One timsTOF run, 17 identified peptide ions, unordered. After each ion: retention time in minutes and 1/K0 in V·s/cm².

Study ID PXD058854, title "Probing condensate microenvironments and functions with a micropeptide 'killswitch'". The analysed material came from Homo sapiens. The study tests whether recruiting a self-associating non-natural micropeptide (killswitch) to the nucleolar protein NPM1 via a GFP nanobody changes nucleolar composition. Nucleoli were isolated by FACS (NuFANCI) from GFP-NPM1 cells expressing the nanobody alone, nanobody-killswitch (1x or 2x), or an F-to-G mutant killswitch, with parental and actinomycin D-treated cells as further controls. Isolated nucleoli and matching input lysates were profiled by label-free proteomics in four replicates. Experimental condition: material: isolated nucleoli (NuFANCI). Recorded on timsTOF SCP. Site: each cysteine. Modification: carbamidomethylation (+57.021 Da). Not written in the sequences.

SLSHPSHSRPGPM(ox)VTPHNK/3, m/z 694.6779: 11.2 min, 1/K0 0.891
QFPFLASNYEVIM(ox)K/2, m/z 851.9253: 48.1 min, 1/K0 1.101
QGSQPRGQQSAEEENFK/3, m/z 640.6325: 12.8 min, 1/K0 0.854
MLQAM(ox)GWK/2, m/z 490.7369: 24.0 min, 1/K0 0.805
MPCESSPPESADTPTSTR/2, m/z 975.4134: 18.0 min, 1/K0 1.109
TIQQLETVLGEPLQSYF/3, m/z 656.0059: 62.8 min, 1/K0 0.933
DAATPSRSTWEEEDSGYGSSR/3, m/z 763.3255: 20.7 min, 1/K0 0.895
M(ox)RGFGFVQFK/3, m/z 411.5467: 35.5 min, 1/K0 0.686
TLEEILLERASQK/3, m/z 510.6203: 39.3 min, 1/K0 0.774
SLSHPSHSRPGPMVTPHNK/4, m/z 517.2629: 11.8 min, 1/K0 0.822
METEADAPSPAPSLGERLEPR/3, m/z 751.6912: 31.5 min, 1/K0 0.915
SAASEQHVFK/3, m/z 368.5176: 13.2 min, 1/K0 0.703
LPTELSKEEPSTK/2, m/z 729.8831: 19.8 min, 1/K0 1.011
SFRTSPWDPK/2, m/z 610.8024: 23.8 min, 1/K0 0.913
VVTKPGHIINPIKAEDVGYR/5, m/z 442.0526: 27.7 min, 1/K0 0.822
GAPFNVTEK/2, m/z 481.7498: 22.4 min, 1/K0 0.786
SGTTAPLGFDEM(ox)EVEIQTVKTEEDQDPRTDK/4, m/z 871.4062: 45.6 min, 1/K0 1.010